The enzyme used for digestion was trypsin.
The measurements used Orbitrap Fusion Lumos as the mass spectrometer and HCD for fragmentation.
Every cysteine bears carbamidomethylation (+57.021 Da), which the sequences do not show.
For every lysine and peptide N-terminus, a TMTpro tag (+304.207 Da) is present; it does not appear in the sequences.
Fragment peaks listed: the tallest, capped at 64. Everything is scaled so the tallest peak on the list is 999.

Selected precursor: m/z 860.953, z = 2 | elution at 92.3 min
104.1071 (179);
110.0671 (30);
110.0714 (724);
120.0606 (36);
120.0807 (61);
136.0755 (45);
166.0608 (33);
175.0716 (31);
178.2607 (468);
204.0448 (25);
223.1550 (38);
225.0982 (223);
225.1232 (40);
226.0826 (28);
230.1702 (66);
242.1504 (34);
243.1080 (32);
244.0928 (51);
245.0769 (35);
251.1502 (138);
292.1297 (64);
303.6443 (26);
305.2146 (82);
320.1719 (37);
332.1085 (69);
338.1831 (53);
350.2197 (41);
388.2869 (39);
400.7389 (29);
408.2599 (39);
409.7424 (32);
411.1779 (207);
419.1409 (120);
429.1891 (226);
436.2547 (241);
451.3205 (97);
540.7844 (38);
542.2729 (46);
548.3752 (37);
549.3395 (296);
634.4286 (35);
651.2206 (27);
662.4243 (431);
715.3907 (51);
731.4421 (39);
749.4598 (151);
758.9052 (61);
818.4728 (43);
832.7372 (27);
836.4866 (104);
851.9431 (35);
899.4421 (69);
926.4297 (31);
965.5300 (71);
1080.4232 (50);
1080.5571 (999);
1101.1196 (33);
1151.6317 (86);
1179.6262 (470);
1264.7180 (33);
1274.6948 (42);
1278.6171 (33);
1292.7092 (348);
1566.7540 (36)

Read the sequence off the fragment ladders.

The precursor has m/z 860.953 and charge 2+, which gives a neutral mass of 1719.891 Da.

y series | from C-terminus | start H2O + H+ (19.018):
y2 292.1297: +273.1119 = a mass that would fit C(+57.02) + L/I, or S + W
y3 429.1891: +137.0594 = H
y4 542.2729: +113.0838 = L/I
End of the y ladder to MH+: 1178.63 = a gap of unknown composition

b series, reading in from the N-terminus, initial value a proton (1.007):
b1 436.2547: +435.2474 = M with the terminal +304.21
b2 549.3395: +113.0848 = L/I
b3 662.4243: +113.0848 = L/I
b4 749.4598: +87.0355 = S
b5 836.4866: +87.0268 = S
b6 965.5300: +129.0434 = E
b7 1080.5571: +115.0271 = D
b8 1179.6262: +99.0691 = V
b9 1292.7092: +113.0830 = L/I
MH+ less water exceeds the last b ion by 410.18, corresponding to a gap of unknown composition

Putting the steps together: MLLSSEDVLH(273.1119 Da). This is not a full sequence. L stands for leucine or isoleucine, which have the same mass.

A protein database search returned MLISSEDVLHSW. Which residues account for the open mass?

- SW: calculated 273.111, observed 273.1119
Its calculated mass is 1719.883 Da, and the precursor gives 1719.891.

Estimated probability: 0.99
Labelled peaks: Imm-H (110.07); int. SS (175.07); int. LH-CO (223.16); int. HS (225.10); int. ED (245.08); int. LH (251.15); y2 (292.13); whole tag (305.21); int. LHS-H2O (320.17); int. SED (332.11); int. LHS (338.18); int. VLH (350.22); a1 (408.26); y3-H2O (411.18); int. SSED (419.14); y3 (429.19); b1 (436.25); y4 (542.27); b2 (549.34); a3 (634.43); b3 (662.42); b10++ (715.39); b4-H2O (731.44); b4 (749.46); b11++ (758.91); b5-H2O (818.47); b5 (836.49); prec-H2O++ (851.94); b6 (965.53); b7 (1080.56); a8 (1151.63); b8 (1179.63); a9 (1264.72); b9-H2O (1274.69); b9 (1292.71)